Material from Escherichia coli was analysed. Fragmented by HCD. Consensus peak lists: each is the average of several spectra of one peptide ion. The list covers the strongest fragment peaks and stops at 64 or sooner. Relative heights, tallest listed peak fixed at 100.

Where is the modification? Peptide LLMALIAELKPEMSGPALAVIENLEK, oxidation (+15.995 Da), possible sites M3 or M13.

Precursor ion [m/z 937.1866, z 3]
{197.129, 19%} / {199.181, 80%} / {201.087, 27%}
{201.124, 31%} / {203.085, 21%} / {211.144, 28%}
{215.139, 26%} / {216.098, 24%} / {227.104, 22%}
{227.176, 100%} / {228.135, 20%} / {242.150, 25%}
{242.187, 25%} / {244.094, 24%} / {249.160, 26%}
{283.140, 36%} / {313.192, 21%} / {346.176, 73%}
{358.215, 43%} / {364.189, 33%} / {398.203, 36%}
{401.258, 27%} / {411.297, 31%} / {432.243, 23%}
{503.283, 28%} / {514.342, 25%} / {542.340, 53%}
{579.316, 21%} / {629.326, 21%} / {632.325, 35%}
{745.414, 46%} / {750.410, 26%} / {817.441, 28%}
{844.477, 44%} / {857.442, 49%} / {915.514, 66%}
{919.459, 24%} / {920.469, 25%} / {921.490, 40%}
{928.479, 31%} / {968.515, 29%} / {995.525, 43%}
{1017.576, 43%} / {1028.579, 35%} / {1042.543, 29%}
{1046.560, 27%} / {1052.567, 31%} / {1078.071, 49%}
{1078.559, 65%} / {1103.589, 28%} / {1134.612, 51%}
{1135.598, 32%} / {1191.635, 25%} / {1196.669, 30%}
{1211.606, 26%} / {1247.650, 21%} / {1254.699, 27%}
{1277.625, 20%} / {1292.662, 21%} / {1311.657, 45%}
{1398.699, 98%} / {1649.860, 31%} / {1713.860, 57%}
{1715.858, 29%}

The location is M13: LLMALIAELKPEM[+15.9949]SGPALAVIENLEK. Evidence: b5 at 542.340, y21++ at 1134.612 and y16 at 1713.860. Fits M13. Does not fit M3.

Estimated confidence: very high, 99%
Peak assignments: 503.283 y4 | 632.325 y5 | 745.414 y6 | 844.477 y7 | 915.514 y8 | 1713.860 y16 | 857.442 y16++ | 921.490 y17++ | 1042.543 y19++ | 1078.071 y20++ | 1134.612 y21++ | 227.176 b2 | 358.215 b3 | 542.340 b5 | 1649.860 y16-CH4SO | 199.181 a2 | 514.342 a5 | 1078.559 y20++ isotope